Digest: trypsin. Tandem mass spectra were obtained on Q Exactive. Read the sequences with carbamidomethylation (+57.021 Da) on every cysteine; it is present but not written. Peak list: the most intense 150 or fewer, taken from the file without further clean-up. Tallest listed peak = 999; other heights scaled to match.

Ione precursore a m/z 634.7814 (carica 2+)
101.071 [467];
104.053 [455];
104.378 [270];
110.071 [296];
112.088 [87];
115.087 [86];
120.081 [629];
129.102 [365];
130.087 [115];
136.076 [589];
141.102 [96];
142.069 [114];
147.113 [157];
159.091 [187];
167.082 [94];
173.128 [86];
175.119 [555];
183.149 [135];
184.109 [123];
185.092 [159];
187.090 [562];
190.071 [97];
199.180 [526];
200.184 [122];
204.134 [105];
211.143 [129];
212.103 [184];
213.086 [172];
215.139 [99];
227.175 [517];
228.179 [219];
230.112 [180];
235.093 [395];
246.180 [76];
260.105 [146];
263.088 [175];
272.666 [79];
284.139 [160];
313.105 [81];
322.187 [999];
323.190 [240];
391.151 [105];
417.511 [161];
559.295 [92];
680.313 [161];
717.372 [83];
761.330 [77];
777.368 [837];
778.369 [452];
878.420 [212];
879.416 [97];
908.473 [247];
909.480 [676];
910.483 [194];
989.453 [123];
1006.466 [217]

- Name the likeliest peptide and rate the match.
  MMQTPWGDFR 99%

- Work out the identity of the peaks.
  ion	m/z
imm Q	101.07
imm M	104.05
imm R-NH3	112.09
imm F	120.08
imm W	159.09
y1	175.12
a2	235.09
b2	263.09
y2	322.19
y2 M+1	323.19
b3	391.15
y5	680.31
y6	777.37
y6 M+1	778.37
y7	878.42
y7 M+1	879.42
y8-NH3	989.45
y8	1006.47

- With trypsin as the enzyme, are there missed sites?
  No missed cleavages.